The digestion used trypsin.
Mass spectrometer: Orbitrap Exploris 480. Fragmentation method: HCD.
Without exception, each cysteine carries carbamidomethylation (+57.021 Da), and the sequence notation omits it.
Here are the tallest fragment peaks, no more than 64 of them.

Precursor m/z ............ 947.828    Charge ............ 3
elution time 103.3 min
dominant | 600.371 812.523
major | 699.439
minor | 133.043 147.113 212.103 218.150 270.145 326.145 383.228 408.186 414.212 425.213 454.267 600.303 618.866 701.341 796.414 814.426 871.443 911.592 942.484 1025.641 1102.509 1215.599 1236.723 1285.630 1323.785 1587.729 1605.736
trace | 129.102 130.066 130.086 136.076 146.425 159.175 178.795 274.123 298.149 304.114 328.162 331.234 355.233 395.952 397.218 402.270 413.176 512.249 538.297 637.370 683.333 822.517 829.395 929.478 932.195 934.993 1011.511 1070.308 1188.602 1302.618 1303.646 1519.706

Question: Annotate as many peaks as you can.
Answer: 129.10 y1-H2O, 130.09 y1-NH3, 133.04 immonium C(cam), 136.08 immonium Y, 147.11 y1, 212.10 int PN, 218.15 y2, 270.15 int PTA, 274.12 int CL, 304.11 int STD, 326.15 int PNN, 328.16 int NNV, 331.23 y3, 383.23 int PTAL, 402.27 y4, 413.18 int SPNN, 414.21 b3, 425.21 int PNNV, 454.27 int PTALA, 538.30 int PNNVL, 600.37 y6, 618.87 y12++, 637.37 int PNNVLV, 683.33 b5-H2O, 699.44 y7, 701.34 b5, 796.41 b6-H2O, 812.52 y8, 814.43 b6, 871.44 b7, 911.59 y9, 942.48 b8, 1025.64 y10, 1102.51 b9, 1215.60 b10, 1236.72 y12, 1302.62 b11, 1303.65 b24-H2O++, 1587.73 b14-H2O, 1605.74 b14

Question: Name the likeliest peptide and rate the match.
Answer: LYHWTIGACLSTDSPNNVLVPTALAK
Match confidence: near certain

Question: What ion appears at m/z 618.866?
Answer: m/z 618.866 represents y12++, namely the last 12 residues (PNNVLVPTALAK), charge 2+.

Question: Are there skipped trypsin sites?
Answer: No.